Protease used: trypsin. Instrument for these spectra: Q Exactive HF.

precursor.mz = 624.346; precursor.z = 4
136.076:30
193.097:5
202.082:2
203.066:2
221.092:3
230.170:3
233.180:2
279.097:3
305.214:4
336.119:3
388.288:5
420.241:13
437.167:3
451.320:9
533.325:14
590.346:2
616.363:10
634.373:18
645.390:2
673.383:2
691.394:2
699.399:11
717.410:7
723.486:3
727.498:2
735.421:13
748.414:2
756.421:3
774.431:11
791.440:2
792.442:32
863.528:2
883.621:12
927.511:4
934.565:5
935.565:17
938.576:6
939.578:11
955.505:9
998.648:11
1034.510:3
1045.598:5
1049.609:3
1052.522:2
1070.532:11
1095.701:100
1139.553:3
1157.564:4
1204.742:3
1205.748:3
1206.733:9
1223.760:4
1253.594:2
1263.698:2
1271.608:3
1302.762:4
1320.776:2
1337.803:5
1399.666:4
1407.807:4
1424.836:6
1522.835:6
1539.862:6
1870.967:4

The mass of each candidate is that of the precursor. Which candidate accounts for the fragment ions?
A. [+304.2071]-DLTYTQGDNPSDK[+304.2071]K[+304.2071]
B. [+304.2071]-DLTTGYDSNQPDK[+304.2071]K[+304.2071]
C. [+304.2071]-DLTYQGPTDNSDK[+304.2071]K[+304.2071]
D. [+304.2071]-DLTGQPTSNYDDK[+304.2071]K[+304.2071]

Chosen: B ([+304.2071]-DLTTGYDSNQPDK[+304.2071]K[+304.2071]). Matches (b and y ions) = 6 for A, 18 for B, 6 for C and 7 for D.

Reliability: firm
Peak annotations:
- 451.32: y_1
- 883.62: y_2
- 998.65: y_3
- 1095.70: y_4
- 1223.76: y_5
- 1337.80: y_6
- 1424.84: y_7
- 1539.86: y_8
- 420.24: b_1
- 533.33: b_2
- 634.37: b_3
- 735.42: b_4
- 792.44: b_5
- 955.51: b_6
- 1070.53: b_7
- 1157.56: b_8
- 1271.61: b_9
- 1399.67: b_10
- 1205.75: y_5-H2O
- 1206.73: y_5-NH3
- 1320.78: y_6-NH3
- 1407.81: y_7-NH3
- 1522.84: y_8-NH3
- 616.36: b_3-H2O
- 717.41: b_4-H2O
- 774.43: b_5-H2O
- 1052.52: b_7-H2O
- 1139.55: b_8-H2O
- 1253.59: b_9-H2O
- 927.51: a_6
- 193.10: int(GY-CO)
- 202.08: int(SN)
- 203.07: int(DS)
- 221.09: int(GY)
- 279.10: int(YD)
- 336.12: int(GYD)
- 437.17: int(TGYD)
- 645.39: int(PDK[+304.2071])
- 136.08: Y immonium
- 305.21: whole tag